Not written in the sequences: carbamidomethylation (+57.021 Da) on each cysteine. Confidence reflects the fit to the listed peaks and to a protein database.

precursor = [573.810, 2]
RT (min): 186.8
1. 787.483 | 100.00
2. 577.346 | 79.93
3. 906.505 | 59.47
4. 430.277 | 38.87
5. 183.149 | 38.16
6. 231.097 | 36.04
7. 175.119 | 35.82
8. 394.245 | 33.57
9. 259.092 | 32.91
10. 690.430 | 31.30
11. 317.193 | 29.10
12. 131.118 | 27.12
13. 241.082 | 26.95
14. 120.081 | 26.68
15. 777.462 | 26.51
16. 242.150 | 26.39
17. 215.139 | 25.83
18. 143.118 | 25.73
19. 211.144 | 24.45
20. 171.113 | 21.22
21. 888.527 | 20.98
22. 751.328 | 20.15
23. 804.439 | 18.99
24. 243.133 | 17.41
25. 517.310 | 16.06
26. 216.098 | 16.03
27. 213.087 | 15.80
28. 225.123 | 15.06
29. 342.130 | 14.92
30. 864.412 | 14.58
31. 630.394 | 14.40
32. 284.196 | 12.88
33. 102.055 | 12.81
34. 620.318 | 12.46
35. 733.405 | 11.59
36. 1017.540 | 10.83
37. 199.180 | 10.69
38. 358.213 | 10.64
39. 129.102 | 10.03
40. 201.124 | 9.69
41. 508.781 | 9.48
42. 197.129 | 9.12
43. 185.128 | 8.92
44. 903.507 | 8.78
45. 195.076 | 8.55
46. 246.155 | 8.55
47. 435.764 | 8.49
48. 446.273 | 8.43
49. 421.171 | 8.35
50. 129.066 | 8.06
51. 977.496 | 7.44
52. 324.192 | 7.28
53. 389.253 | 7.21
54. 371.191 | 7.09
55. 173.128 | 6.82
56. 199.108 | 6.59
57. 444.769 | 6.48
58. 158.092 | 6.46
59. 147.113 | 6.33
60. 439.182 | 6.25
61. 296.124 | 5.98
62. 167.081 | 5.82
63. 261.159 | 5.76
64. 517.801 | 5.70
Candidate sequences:
1. EETPLFLAAR	good, 90%
Modified residues: none | Molecular formula: C52H83N13O16 | Calculated monoisotopic mass: 1145.6081 Da | Bond coverage: 8 of 9 | Precursor neutral mass: 1145.605 Da | Order not shown by the fragments: none
Annotated peaks:
y_1	175.119
y_2	246.155
y_3	317.193
y_4	430.277
y_5	577.346
y_6	690.430
y_7	787.483
y_7^2	394.245
y_8	888.527
y_8^2	444.769
b_2	259.092
y_1-NH3	158.092
y_8-H2O^2	435.764
b_2-H2O	241.082
b_3-H2O	342.130
b_4-H2O	439.182
a_1	102.055
a_2	231.097
internal TP-CO	171.113
internal PL-CO	183.149
internal LA	185.128
internal TP	199.108
internal PL	211.144
internal LF	261.159
internal PLF	358.213
immonium F	120.081

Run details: Derived from Homo sapiens. The sample: material: formalin-fixed paraffin-embedded tumor tissue; clinical group: diffuse large B-cell lymphoma; mixed: patient tumor and super-SILAC cell line standard; extract: tryptic peptides, strong anion exchange fractionation. Protease used: trypsin. The experiment used HCD for fragmentation.